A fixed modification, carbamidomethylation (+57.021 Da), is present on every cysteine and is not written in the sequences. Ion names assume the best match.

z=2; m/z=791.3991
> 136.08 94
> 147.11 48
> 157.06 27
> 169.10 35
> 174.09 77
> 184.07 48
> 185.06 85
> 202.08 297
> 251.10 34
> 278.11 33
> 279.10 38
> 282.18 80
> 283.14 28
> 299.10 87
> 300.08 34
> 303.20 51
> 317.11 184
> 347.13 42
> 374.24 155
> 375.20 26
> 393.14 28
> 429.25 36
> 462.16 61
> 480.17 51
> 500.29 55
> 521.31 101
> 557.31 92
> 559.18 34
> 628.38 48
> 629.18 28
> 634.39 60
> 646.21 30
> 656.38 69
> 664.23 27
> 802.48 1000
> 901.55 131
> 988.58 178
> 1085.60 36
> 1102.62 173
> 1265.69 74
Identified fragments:
y1 +K	147.11
y3 +GV	303.20
y4 +A	374.24
y5 +F	521.31
y6 +L	634.39
y8 +PA	802.48
y9 +V	901.55
y10 +S	988.58
y11 +N	1102.62
y12 +Y	1265.69
b2 +NS	202.08
b3 +D	317.11
b4 +Y	480.17
y11-NH3	1085.60
b2-H2O	184.07
b2-NH3	185.06
b3-H2O	299.10
b3-NH3	300.08
b4-H2O	462.16
b6-NH3	664.23
a2	174.09
int. PA	169.10
int. DY-CO	251.10
int. YN	278.11
int. DY	279.10
int. PAL	282.18
int. FAGV	375.20
int. DYN	393.14
int. PALF	429.25
int. PALFA	500.29
int. PALFAG	557.31
Y immonium	136.08
First choice: NSDYNSVPALFAGVK (very strong, 99%)
Mods: none; Molecular formula: C71H108N18O23; Share of listed intensity explained: 92%; Cleavages seen: 11 of 14; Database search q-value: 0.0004; Neutral mass: 1580.784 Da; Stretches of unproven order: N1-S2, P8-A9, G13-V14

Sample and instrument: Sample organism: Flavobacterium johnsoniae UW101. Experimental condition: strain: UW101; extract: SDS-PAGE gel bands, trypsin digest. Digestion: trypsin. MS instrument: Orbitrap Fusion Lumos.